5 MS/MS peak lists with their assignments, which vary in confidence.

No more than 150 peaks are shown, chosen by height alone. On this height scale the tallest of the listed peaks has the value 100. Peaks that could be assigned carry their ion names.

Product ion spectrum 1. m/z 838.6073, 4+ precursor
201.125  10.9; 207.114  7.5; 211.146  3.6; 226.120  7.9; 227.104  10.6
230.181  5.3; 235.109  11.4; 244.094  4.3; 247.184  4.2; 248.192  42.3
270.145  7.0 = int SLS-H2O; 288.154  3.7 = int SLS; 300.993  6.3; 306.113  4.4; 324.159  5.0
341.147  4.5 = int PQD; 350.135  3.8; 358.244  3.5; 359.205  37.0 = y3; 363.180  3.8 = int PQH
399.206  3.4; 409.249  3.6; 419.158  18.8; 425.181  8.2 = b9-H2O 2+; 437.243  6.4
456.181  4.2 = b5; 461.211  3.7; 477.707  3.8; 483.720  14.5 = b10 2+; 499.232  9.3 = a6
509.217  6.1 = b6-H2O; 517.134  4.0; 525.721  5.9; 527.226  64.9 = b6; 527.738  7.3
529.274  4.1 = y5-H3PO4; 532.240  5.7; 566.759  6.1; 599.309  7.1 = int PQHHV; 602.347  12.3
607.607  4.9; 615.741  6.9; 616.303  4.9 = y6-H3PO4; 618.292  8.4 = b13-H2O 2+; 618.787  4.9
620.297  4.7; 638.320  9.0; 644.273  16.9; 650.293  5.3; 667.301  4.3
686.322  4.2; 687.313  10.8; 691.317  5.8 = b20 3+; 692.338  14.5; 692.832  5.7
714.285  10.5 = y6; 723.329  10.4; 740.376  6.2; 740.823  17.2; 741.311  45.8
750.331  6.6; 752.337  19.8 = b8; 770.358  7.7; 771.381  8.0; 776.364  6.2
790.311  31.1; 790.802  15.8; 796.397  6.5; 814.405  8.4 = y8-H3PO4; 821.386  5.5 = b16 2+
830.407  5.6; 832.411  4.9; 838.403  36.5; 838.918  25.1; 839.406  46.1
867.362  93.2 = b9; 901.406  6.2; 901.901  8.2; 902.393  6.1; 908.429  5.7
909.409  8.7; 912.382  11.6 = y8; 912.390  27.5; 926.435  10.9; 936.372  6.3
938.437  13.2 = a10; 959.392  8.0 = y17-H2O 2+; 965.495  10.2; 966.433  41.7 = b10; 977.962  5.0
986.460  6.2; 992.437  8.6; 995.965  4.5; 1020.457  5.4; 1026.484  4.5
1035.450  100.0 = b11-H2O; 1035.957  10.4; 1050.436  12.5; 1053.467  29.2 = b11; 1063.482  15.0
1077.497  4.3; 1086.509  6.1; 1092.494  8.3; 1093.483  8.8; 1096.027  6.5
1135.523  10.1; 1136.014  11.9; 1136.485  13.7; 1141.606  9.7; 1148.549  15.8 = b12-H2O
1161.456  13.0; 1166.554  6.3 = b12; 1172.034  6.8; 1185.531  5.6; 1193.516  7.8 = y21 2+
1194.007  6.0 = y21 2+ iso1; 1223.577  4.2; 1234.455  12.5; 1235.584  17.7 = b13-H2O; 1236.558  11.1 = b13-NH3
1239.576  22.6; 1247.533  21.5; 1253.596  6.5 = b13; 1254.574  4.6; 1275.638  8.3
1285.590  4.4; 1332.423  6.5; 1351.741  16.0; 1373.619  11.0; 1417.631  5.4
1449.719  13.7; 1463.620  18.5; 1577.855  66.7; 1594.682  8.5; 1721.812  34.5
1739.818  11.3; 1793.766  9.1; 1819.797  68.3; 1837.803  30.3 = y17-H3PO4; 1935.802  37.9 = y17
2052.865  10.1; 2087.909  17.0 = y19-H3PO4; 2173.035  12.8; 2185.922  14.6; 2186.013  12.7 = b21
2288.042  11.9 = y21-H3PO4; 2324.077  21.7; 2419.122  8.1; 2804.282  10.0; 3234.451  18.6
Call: SGSSHAPQDVSLSYPQHHVGNSS(ph)PTSTS(ph)PSR, 45%; or SGSSHAPQDVSLSYPQHHVGNS(ph)SPTSTS(ph)PSR, 15%; or SGSSHAPQDVSLSYPQHHVGNSS(ph)PTS(ph)TSPSR, 10%; or SGSSHAPQDVSLSYPQHHVGNSS(ph)PTST(ph)SPSR, 5%
These differ only in where the modification sits.

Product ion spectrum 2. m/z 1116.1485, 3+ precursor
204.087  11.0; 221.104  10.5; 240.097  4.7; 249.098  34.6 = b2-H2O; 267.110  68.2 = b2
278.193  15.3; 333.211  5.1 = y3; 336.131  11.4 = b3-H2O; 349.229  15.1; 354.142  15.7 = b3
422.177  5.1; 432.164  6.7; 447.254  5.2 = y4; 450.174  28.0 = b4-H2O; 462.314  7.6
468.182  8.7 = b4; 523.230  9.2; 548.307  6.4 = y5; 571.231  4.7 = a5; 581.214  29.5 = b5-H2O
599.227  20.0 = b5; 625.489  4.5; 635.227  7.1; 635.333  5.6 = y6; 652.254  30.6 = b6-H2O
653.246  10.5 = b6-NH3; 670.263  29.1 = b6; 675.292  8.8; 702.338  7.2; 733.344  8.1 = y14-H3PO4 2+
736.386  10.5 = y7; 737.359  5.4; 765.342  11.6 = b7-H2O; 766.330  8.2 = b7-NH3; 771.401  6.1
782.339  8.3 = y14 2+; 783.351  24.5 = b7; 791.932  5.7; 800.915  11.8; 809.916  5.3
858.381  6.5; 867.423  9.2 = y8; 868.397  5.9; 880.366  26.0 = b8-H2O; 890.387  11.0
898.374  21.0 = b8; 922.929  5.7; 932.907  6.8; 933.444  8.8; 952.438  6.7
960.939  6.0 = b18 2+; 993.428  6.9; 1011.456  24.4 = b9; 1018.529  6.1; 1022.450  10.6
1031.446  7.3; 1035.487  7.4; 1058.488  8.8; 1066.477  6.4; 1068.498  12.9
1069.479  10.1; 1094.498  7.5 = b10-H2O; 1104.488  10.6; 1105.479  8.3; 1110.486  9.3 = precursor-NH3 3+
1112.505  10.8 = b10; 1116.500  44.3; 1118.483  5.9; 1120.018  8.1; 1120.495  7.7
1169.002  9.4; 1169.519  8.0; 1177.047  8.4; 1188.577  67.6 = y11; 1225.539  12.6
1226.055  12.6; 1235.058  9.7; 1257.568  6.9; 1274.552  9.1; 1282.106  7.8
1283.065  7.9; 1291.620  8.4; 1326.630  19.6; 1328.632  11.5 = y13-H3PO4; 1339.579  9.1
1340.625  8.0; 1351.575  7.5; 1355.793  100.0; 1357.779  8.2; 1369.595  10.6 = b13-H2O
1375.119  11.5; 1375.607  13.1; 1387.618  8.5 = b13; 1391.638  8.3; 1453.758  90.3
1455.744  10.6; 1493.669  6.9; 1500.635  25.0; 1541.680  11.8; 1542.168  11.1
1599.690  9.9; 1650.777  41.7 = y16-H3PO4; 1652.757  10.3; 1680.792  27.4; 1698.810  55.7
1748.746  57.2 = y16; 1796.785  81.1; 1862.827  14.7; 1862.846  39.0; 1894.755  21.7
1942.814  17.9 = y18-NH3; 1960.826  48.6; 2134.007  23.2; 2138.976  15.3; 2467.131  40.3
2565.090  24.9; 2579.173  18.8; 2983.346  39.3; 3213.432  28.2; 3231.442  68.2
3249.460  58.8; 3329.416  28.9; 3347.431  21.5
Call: EHSNMAIDLTSSTPNGQHAS(ph)PSHMTSTNSVK, 98%
Theoretical neutral mass: 3345.4391 Da
Error: -4.6 ppm
Intensity explained: 33%

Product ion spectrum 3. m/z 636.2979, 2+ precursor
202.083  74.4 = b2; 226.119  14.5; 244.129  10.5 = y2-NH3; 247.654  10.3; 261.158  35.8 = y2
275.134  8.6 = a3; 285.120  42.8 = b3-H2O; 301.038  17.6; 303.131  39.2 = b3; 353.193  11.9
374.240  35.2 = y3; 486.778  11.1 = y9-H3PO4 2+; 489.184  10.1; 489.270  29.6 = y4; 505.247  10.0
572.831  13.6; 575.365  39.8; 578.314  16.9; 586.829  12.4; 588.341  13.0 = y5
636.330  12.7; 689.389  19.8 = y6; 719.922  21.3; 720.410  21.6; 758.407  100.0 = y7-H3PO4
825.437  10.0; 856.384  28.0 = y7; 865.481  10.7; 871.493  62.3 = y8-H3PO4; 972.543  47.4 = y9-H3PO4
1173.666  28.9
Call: SNTIS(ph)TVDLNK, 98%
Theoretical neutral mass: 1270.5806 Da
Error: +0.5 ppm
Intensity explained: 68%

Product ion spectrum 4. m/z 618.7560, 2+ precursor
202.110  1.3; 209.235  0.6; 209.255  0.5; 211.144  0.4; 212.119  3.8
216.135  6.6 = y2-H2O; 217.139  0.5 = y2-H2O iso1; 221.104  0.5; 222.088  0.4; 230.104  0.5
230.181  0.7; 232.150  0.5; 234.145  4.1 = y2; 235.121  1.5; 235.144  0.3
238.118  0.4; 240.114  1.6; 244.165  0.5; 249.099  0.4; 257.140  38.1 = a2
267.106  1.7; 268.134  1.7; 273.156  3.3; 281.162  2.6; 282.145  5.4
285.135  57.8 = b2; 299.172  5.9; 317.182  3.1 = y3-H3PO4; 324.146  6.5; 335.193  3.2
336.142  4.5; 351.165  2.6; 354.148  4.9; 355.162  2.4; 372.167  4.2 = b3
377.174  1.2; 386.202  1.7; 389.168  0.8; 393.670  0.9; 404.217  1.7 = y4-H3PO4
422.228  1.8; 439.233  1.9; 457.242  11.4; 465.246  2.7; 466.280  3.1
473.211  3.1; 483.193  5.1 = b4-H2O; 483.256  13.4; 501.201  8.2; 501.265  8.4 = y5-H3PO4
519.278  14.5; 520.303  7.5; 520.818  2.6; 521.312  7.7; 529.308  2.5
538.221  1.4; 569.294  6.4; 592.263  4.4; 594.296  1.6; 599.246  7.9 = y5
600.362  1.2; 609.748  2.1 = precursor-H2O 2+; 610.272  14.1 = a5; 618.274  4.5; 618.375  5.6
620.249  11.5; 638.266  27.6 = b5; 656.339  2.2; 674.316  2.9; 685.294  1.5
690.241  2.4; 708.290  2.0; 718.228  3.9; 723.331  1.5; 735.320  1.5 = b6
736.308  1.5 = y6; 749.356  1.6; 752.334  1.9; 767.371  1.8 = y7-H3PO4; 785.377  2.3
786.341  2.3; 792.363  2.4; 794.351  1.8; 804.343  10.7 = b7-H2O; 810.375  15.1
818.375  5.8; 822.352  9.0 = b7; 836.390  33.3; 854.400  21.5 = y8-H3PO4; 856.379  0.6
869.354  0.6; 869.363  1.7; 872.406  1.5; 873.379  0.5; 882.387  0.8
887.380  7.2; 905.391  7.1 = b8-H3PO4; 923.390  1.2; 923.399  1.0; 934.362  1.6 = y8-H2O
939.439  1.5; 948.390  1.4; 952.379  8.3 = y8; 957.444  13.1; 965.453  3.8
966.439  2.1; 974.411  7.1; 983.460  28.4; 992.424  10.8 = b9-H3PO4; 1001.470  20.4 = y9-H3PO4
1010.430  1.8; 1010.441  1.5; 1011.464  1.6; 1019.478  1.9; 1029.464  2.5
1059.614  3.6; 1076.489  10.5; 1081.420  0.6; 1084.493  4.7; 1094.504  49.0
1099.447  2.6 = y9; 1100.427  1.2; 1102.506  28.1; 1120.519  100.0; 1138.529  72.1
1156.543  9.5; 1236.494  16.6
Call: HFSEHPST(ph)SK, 50%; or HFSEHPS(ph)TSK, 35%; or HFSEHPSTS(ph)K, 10%
These differ only in where the modification sits.

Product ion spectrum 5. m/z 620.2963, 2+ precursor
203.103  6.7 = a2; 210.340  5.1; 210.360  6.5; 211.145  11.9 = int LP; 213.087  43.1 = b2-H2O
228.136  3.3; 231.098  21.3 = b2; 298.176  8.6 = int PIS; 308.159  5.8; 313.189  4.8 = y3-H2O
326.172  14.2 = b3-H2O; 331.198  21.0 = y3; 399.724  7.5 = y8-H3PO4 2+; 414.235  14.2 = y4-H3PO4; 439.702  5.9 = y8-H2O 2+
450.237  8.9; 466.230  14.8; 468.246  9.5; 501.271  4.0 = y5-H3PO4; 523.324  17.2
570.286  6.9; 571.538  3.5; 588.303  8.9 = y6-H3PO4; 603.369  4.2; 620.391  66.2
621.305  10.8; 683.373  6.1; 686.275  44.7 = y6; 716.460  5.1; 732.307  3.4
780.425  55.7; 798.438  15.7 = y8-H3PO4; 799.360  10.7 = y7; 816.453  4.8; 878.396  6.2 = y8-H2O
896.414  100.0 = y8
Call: ETLPISST(ph)PSK, 90%
Theoretical neutral mass: 1238.5795 Da
Error: -1.2 ppm
Intensity explained: 60%

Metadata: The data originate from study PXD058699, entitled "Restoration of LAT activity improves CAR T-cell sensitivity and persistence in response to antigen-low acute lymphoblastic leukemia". The specimen is from Homo sapiens. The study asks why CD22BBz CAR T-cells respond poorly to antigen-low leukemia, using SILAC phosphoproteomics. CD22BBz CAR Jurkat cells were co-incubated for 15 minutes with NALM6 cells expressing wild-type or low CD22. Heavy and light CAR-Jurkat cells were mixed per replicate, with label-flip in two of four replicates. Proteins were proteolysed with trypsin. Instrument = Q Exactive HF-X. Multiply charged fragments may be listed at their singly charged m/z, since the data were charge-deconvoluted.